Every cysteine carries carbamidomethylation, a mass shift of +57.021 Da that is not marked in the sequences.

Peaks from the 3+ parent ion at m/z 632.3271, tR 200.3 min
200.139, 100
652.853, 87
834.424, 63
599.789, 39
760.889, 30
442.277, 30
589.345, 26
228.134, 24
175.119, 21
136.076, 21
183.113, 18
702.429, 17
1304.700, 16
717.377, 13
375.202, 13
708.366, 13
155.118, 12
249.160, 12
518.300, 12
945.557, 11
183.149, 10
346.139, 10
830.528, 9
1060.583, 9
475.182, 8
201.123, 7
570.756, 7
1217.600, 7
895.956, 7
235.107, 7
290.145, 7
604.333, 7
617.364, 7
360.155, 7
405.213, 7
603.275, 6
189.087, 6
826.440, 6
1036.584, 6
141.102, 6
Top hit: NLFSEPFDDKLFPVAR (secure)
Mods: none
Calculated mass: 1893.9625 Da
Error: -1.6 ppm
Explained intensity: 71%
Backbone bonds with an ion: 12 of 15
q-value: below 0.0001
Residues whose order the peaks leave open: N1-L2, P13-A15
Identified fragments: 200.139 -> a2 | 652.853 -> y11++ | 834.424 -> y14++ | 760.889 -> y13++ | 442.277 -> y4 | 589.345 -> y5 | 228.134 -> b2 | 175.119 -> y1 | 702.429 -> y6 | 1304.700 -> y11 | 717.377 -> y12++ | 375.202 -> b3 | 708.366 -> y12-H2O++ | 945.557 -> y8 | 830.528 -> y7 | 1060.583 -> y9 | 475.182 -> int. PFDD | 235.107 -> int. FS | 604.333 -> y10++ | 360.155 -> int. PFD | 603.275 -> int. PFDDK

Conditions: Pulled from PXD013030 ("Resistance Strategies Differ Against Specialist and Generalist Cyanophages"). Recorded for this sample: organism: Synechococcus; treatment: cyanophage infection. The digestion used trypsin. Precursors were fragmented using HCD; instrument: Q Exactive.